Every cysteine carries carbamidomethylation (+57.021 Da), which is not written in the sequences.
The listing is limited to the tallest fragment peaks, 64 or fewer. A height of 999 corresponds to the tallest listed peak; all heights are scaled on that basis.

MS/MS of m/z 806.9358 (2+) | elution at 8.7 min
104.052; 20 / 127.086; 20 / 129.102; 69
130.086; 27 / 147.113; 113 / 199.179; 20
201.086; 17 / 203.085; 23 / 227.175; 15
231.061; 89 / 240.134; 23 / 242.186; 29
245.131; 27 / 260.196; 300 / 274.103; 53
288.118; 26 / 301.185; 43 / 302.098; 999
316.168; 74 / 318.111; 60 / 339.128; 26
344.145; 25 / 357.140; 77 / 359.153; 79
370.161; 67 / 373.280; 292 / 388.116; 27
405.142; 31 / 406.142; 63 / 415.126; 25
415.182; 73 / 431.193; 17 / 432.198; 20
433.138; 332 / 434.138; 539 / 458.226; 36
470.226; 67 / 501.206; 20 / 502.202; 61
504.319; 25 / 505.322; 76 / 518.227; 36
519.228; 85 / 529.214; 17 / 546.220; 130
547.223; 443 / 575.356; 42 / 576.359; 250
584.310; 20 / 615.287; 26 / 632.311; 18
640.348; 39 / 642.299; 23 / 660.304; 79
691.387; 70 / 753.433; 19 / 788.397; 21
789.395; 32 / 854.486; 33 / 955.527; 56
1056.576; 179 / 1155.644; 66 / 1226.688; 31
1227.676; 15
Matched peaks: b3-H2O 240.134 | b5 458.226 | y5 640.348 | y6 753.433 | y7 854.486 | y8 955.527 | y9 1056.576 | y10 1155.644 | y11 1226.688
Sequence: VSAEAVTTTLHQVTR
Confidence in the match: fairly confident, 90%
Molecular formula: C68H117N21O24
Precursor error: -0.6 ppm
Cleavages seen: 7 of 14
Neutral mass: 1611.857 Da
Order not fixed by the main ion series: V1-E4, H11-R15

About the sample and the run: Proteins were cut into peptides with trypsin. What were the spectra measured on? Orbitrap Fusion Lumos.